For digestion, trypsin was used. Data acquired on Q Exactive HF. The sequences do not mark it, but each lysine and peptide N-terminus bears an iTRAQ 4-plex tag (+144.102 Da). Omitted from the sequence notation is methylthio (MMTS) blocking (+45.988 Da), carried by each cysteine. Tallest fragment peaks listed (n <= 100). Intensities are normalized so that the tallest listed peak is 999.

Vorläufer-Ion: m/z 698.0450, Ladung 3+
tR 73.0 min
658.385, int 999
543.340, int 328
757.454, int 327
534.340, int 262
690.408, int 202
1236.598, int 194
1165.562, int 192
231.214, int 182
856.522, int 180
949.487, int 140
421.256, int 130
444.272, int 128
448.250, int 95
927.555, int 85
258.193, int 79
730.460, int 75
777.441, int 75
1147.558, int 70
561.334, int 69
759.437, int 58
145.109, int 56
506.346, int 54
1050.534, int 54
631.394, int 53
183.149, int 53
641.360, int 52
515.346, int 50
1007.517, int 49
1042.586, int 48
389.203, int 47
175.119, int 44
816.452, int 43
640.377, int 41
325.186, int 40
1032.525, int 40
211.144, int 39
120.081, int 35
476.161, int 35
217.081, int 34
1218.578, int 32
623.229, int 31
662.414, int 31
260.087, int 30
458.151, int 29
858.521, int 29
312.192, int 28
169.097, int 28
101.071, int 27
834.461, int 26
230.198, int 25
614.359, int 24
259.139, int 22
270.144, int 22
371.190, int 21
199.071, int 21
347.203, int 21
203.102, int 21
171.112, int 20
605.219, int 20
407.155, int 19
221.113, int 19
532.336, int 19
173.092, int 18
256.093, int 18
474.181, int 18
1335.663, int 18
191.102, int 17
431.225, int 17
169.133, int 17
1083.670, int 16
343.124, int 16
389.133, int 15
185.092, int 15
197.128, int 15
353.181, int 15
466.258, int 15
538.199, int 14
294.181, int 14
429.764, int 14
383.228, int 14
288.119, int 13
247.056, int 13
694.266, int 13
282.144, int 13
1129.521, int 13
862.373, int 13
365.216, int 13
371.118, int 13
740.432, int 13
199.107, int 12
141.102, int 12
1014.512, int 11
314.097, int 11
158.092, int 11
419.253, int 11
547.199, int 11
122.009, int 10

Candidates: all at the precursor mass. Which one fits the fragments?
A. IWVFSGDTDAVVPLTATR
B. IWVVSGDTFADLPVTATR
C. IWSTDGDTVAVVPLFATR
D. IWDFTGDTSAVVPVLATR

IWVFSGDTDAVVPLTATR, option A. Matches (b and y ions) = 20 for A, 8 for B, 4 for C and 4 for D.

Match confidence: very high
Explained peaks:
m/z 175.12: y1
m/z 347.20: y3
m/z 448.25: y4
m/z 561.33: y5
m/z 658.39: y6
m/z 757.45: y7
m/z 856.52: y8
m/z 927.56: y9
m/z 1042.59: y10
m/z 258.19: b1
m/z 444.27: b2
m/z 543.34: b3
m/z 690.41: b4
m/z 777.44: b5
m/z 834.46: b6
m/z 949.49: b7
m/z 1050.53: b8
m/z 1165.56: b9
m/z 1236.60: b10
m/z 1335.66: b11
m/z 158.09: y1-NH3
m/z 259.14: y2-NH3
m/z 431.23: y4-NH3
m/z 640.38: y6-H2O
m/z 641.36: y6-NH3
m/z 740.43: y7-NH3
m/z 816.45: b6-H2O
m/z 1032.53: b8-H2O
m/z 1147.56: b9-H2O
m/z 1218.58: b10-H2O
m/z 230.20: a1
m/z 515.35: a3
m/z 662.41: a4
m/z 169.13: VP-CO internal
m/z 171.11: AV internal
m/z 173.09: TA internal
m/z 183.15: PL-CO internal
m/z 197.13: VP internal
m/z 199.07: DT-H2O internal
m/z 211.14: PL internal
m/z 217.08: DT internal
m/z 260.09: SGD internal
m/z 288.12: TDA internal
m/z 294.18: PLT-H2O internal
m/z 312.19: PLT internal
m/z 383.23: PLTA internal
m/z 407.16: FSGD internal
m/z 120.08: immonium F
m/z 145.11: cleaved tag